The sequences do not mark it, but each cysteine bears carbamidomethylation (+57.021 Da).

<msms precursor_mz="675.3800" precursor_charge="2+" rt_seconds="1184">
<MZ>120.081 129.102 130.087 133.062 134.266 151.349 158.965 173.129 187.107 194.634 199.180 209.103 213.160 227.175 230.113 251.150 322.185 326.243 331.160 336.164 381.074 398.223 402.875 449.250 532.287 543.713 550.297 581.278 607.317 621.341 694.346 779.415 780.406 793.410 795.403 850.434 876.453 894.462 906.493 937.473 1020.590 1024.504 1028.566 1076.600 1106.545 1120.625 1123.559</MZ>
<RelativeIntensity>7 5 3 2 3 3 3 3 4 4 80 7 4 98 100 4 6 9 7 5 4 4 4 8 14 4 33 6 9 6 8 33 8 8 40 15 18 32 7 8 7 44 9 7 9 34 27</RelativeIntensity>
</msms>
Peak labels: 133.062: y(1) +N, 230.113: y(2) +P, 331.160: y(3) +T, 779.415: y(7), 850.434: y(8) +A, 937.473: y(9) +S, 1024.504: y(10) +S, 1123.559: y(11) +V, 227.175: b(2) +LL, 326.243: b(3) +V, 906.493: b(9), 1120.625: b(11) +LT, 1106.545: y(11)-NH3, 199.180: a(2), 187.107: int. VS, 213.160: int. LV, 251.150: int. HL, 336.164: int. PTH, 449.250: int. PTHL, 550.297: int. PTHLT
Candidate: LLVSSAPTHLTPN
Conf.: 90%
Monoisotopic mass: 1348.7351 Da
Mass error: +7.7 ppm
Matched intensity: 70%
Cleavages seen: 9 of 12
From protein: Transcriptional regulator Kaiso (ZBTB33, Q86T24)
Residues: 267-279
Precursor neutral mass: 1348.745 Da
Residues the ladder does not order: P7-H9

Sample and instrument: Taxon: Homo sapiens. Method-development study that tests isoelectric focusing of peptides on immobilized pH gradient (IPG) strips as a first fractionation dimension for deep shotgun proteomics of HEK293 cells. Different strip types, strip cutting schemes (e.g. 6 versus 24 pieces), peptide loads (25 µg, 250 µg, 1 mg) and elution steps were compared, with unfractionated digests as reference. Sample conditions: run type: fraction series; strain: HEK293; material: cells; fraction: 19. Precursors were fragmented using HCD.